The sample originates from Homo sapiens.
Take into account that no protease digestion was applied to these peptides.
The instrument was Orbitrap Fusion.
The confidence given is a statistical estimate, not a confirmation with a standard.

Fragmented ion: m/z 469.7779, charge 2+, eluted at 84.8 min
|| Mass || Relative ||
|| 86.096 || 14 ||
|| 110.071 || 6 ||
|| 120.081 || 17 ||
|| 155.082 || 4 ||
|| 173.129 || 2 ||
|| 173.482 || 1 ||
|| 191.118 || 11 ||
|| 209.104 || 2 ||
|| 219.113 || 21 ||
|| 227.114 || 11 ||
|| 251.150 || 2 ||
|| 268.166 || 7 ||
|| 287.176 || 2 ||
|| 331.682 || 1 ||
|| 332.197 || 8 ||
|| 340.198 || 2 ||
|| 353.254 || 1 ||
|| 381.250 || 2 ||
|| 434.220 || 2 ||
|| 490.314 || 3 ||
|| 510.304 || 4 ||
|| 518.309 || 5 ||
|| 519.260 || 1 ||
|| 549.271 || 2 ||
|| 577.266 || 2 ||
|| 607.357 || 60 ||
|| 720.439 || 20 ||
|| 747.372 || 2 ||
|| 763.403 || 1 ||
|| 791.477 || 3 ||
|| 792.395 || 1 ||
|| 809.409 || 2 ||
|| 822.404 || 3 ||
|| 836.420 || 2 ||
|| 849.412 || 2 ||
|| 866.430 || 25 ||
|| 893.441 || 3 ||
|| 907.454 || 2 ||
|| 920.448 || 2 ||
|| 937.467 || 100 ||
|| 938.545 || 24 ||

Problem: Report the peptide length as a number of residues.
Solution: It contains 9 residues.

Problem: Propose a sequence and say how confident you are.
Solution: FALPGLLHA (99%)

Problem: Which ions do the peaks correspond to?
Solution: y6 at 607.36, precursor at 938.55, b2 at 219.11, y7 at 720.44, Imm-F at 120.08, Imm-L/I at 86.10, a2 at 191.12, y2 at 227.11, b3 at 332.20, internal LPG at 268.17, Imm-H at 110.07, internal PGLLH at 518.31, internal PG at 155.08, y5 at 510.30, y8 at 791.48, y2-18 at 209.10, internal LH at 251.15, internal LPGL at 381.25, y3 at 340.20